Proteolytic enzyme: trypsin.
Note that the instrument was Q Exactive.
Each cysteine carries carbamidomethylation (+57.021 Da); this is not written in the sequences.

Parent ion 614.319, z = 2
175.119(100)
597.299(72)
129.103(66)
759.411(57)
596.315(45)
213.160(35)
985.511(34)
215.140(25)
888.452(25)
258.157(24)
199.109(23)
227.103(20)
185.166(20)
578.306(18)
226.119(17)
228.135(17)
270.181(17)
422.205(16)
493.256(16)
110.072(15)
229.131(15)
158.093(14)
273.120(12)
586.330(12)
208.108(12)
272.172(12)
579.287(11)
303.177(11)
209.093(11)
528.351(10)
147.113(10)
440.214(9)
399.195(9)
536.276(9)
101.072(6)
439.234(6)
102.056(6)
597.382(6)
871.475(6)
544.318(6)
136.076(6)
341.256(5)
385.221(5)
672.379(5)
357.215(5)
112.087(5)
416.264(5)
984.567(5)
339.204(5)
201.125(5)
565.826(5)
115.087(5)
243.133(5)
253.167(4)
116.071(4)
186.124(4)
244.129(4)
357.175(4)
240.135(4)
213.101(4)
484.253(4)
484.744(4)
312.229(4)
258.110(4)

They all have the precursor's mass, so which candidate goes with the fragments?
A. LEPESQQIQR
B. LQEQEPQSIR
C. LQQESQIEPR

Answer: A (LEPESQQIQR). The number of matched b and y ions is 10 for A, 1 for B and 2 for C.

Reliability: 0.99
Assigned peaks:
y1: 175.119
y2: 303.177
y3: 416.264
y4: 544.318
y5: 672.379
y6: 759.411
y7: 888.452
y8: 985.511
y8^2: 493.256
b2: 243.133
y1-17: 158.093
y8-18^2: 484.253
y8-17^2: 484.744
a2: 215.140
imm Q: 101.072
imm E: 102.056
imm R-17: 112.087